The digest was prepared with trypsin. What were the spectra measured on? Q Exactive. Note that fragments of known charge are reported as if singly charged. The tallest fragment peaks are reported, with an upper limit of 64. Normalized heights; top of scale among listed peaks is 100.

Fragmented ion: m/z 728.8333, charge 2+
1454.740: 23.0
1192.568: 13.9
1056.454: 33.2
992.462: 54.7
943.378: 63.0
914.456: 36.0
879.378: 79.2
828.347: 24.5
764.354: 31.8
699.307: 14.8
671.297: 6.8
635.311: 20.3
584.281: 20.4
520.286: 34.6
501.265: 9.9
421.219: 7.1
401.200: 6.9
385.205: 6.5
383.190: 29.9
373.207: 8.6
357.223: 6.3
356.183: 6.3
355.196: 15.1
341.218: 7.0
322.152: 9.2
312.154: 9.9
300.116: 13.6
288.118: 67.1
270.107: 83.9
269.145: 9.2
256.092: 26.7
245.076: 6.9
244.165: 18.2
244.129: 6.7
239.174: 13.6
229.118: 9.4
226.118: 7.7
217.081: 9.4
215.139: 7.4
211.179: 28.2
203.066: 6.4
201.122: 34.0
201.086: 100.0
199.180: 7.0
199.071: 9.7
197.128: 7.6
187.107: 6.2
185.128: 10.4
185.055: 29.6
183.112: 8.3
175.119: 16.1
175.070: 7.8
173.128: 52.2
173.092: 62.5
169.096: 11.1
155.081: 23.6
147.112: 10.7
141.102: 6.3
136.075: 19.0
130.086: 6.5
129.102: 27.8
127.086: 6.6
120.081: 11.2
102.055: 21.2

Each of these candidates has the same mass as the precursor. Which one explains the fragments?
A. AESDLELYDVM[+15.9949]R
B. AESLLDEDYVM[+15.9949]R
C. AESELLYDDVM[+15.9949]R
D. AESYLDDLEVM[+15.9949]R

It is B, AESLLDEDYVM[+15.9949]R.

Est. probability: 99%
Marked peaks: 102.055 is immonium E; 136.075 is immonium Y; 173.092 is a2; 173.128 is SL-CO internal; 175.119 is y1; 183.112 is SL-H2O internal; 199.071 is ES-H2O internal; 201.086 is b2; 201.122 is SL internal; 217.081 is ES internal; 229.118 is LD internal; 245.076 is DE internal; 270.107 is b3-H2O; 288.118 is b3; 322.152 is y2; 357.223 is y3-CH4SO; 373.207 is a4; 383.190 is b4-H2O; 401.200 is b4; 421.219 is y3; 520.286 is y4-CH4SO; 584.281 is y4; 635.311 is y5-CH4SO; 699.307 is y5; 764.354 is y6-CH4SO; 828.347 is y6; 879.378 is y7-CH4SO; 943.378 is y7; 992.462 is y8-CH4SO; 1056.454 is y8; 1192.568 is y10-CH4SO